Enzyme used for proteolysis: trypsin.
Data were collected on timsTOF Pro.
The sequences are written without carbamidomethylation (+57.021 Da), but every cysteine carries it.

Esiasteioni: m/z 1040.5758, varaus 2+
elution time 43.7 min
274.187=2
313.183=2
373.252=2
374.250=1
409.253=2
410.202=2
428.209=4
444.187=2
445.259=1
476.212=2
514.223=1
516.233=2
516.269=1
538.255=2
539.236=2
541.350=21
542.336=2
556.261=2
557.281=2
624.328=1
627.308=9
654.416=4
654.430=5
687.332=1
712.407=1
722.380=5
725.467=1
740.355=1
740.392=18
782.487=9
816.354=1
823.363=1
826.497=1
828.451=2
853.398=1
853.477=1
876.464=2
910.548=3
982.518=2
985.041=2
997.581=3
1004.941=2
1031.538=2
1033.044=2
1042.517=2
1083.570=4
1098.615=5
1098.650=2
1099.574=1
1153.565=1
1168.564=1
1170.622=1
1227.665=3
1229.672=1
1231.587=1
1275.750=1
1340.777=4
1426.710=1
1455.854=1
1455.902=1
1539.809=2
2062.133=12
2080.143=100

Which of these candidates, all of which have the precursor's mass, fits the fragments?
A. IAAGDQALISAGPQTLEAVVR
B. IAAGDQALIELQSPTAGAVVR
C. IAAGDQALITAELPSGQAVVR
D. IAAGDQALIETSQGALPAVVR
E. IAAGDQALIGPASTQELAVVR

The answer is IAAGDQALIETSQGALPAVVR, option D. Matched b and y ions per candidate: 9 for A, 11 for B, 9 for C, 19 for D and 9 for E.

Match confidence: 0.99
Explained peaks:
ion	m/z
y2	274.187
b4	313.183
y3	373.252
b5-H2O	410.202
b5	428.209
b6-H2O	538.255
b6-NH3	539.236
y5	541.350
b7	627.308
y6	654.430
b8-H2O	722.380
y7	725.467
b8	740.392
y8	782.487
b9	853.477
y9	910.548
b10	982.518
y10	997.581
b11	1083.570
y11	1098.615
b12-NH3	1153.565
y12	1227.665
b15	1426.710
b16	1539.809
precursor	2080.143